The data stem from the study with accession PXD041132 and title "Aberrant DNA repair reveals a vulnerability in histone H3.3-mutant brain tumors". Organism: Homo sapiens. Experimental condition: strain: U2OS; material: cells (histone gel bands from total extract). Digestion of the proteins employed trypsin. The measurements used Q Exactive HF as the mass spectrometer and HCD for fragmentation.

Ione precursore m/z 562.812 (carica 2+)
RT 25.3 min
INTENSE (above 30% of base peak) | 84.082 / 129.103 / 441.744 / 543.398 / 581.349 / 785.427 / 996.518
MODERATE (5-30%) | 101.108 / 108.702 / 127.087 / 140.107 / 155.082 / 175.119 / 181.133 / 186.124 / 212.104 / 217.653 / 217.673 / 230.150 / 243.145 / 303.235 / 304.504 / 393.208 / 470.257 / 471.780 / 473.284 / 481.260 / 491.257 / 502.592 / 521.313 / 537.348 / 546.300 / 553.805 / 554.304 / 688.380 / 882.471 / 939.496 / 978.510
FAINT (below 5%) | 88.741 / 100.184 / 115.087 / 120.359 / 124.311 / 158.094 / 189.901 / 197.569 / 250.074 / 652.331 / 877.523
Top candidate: KGGPPSQGGK(prop)R
Confidence: very likely
Modifications: propionylation on K10
Formula: C47H81N17O15
Stretches of unproven order: S6-Q7, G8-K10
Fragment matches: immonium K-NH3 at 84.082 | a1+ at 101.108 | y1-NH3+ at 158.094 | y1+ at 175.119 | b2+ at 186.124 | GGP internal at 212.104 | b3+ at 243.145 | y8++ at 441.744 | y9++ at 470.257 | y4+ at 473.284 | parent-H2O++ at 553.805 | parent-NH3++ at 554.304 | b7+ at 652.331 | y6+ at 688.380 | y7+ at 785.427 | y8+ at 882.471 | y9+ at 939.496 | y10-H2O+ at 978.510 | y10+ at 996.518